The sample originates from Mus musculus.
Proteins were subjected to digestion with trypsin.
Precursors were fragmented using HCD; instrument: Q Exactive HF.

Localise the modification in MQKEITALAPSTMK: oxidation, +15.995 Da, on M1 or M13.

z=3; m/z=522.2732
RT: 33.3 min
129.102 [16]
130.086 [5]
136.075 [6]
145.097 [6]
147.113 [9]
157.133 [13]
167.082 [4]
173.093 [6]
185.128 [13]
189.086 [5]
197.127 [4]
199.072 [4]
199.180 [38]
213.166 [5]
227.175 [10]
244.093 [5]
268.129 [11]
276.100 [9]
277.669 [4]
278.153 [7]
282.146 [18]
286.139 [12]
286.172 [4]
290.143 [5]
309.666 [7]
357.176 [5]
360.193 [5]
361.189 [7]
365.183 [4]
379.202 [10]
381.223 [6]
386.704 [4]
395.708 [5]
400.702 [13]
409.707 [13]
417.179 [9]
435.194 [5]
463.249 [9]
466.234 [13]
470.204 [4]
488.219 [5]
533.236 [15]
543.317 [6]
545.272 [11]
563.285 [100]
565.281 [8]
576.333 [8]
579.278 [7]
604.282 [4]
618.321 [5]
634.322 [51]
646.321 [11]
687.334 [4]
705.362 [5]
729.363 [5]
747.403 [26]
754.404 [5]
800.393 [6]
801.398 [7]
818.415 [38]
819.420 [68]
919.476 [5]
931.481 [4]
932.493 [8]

Fits M1, not M13: y5 at 563.285, y6 at 634.322 and b7 at 818.415. M1 bears the modification, and the peptide is M(+15.99)QKEITALAPSTMK.

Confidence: almost certain
What each peak is: y5 563.285, y6 634.322, b7 818.415, y7 747.403, y5^2+ 282.146, y1-18 129.102, b4 533.236, y4 466.234, int(AL-28) 157.133, int(AL) 185.128, b7-18^2+ 400.702, b7^2+ 409.707, int(PST) 286.139, b5 646.321, y5-18 545.272, int(PST-18) 268.129, y3 379.202, b2 276.100, y1 147.113, int(PSTM) 417.179, y2 278.153, b7-18 isotope 801.398, y3-18 361.189, b7-18 800.393, int(TA) 173.093, int(TA-28) 145.097, y1-17 130.086, b7-64 754.404, y9 919.476, int(ST) 189.086, int(APST) 357.176, b6-18 729.363, b8 931.481, b6-18^2+ 365.183